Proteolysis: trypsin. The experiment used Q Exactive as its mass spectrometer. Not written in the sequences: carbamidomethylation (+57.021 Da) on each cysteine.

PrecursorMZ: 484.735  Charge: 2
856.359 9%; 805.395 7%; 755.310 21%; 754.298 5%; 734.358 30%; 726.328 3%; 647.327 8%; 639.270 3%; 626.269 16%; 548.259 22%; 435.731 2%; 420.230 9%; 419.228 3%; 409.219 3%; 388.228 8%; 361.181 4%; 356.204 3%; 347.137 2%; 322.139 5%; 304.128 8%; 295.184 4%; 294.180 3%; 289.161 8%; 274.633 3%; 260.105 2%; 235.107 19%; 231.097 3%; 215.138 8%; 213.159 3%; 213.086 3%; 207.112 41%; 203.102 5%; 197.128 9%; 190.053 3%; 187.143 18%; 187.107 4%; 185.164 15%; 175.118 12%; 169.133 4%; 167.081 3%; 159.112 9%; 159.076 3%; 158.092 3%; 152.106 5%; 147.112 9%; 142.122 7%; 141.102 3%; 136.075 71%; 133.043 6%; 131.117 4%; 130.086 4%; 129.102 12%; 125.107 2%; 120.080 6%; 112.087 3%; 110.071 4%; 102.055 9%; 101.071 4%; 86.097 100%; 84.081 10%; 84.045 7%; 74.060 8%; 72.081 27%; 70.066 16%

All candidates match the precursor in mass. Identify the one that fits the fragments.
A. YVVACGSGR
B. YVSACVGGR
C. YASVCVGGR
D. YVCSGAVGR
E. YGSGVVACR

It's C: YASVCVGGR. Matched ions (b and y): 2 for A, 6 for B, 10 for C, 2 for D and 2 for E.

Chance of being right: 99%
Peaks accounted for:
175.118  y1
289.161  y3
388.228  y4
548.259  y5
274.633  y5++
647.327  y6
734.358  y7
805.395  y8
235.107  b2
322.139  b3
158.092  y1-NH3
304.128  b3-H2O
207.112  a2
159.076  internal AS
159.112  internal SV-CO
187.107  internal SV
260.105  internal VC
347.137  internal SVC
72.081  immonium V
112.087  immonium R-NH3
133.043  immonium C(cam)
136.075  immonium Y